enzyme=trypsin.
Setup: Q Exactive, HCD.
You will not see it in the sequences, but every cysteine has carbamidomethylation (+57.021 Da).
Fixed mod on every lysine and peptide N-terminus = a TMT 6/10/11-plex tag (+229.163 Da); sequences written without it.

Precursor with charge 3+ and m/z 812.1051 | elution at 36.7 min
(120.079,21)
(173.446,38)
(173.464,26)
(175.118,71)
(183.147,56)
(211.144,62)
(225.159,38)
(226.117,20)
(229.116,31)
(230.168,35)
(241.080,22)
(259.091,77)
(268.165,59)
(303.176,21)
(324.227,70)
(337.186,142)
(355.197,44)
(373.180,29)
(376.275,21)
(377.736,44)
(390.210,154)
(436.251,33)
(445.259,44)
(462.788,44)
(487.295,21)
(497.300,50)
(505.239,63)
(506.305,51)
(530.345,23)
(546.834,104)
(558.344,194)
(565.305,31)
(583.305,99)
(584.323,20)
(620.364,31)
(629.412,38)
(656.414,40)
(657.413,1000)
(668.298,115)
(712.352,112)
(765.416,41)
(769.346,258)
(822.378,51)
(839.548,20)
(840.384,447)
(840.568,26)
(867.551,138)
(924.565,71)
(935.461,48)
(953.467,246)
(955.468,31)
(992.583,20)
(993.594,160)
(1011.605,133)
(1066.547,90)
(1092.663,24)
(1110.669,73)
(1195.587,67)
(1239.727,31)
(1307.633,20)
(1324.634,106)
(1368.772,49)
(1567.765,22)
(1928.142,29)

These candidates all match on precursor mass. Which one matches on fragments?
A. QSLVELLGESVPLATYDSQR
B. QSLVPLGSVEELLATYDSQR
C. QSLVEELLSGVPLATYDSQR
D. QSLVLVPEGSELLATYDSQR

Candidate B. Matched b and y ions per candidate: 11 for A, 22 for B, 11 for C and 15 for D.

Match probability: 0.99
Fragment annotation:
175.118  y1
183.147  PL-CO internal
211.144  PL internal
229.116  VE internal
230.168  cleaved tag
241.080  EE-H2O internal
259.091  EE internal
268.165  PLG internal
303.176  y2
355.197  PLGS internal
373.180  y3-NH3
390.210  y3
445.259  b2
505.239  y4
530.345  a3
558.344  b3
583.305  PLGSVE internal
657.413  b4
668.298  y5
712.352  y12(2+)
769.346  y6
822.378  y7-H2O
839.548  a6
840.384  y7
867.551  b6
924.565  b7
935.461  y8-H2O
953.467  y8
993.594  b8-H2O
1011.605  b8
1066.547  y9
1092.663  b9-H2O
1110.669  b9
1195.587  y10
1239.727  b10
1324.634  y11
1368.772  b11
1567.765  y14